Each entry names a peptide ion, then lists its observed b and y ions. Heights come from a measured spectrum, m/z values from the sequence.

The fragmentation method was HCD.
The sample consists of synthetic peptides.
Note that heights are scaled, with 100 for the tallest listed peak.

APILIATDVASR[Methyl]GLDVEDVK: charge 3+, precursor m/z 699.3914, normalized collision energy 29
147.11 9 y1
169.10 28 b2
246.18 27 y2
282.18 37 b3
361.21 4 y3
395.27 34 b4
490.25 3 y4
508.35 15 b5
566.30 1 y10++
579.39 5 b6
589.32 11 y5
601.82 2 y11++
651.36 11 y12++
708.87 8 y13++
754.43 2 b15++
759.39 32 y14++
794.91 99 y15++
851.45 100 y16++
874.45 1 y8
908.00 86 y17++
926.00 2 b18++
964.54 35 y18++
1013.06 3 y19++

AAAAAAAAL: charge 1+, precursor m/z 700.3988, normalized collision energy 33
143.08 10 b2
203.14 4 y2
214.12 44 b3
274.18 2 y3
285.16 73 b4
356.19 87 b5
427.23 100 b6
498.27 51 b7
569.30 8 b8

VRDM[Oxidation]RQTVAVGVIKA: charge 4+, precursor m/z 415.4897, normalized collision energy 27
215.65 2 y4++
218.15 14 y2
244.17 1 y5++
293.70 2 y6++
301.82 2 b7+++
331.23 16 y3
371.20 3 b3
401.70 2 b6++
430.30 4 y4
452.23 16 b7++
487.32 35 y5
501.76 28 b8++
537.28 100 b9++
586.39 5 y6
586.81 8 b10++
615.32 13 b11++
657.43 2 y7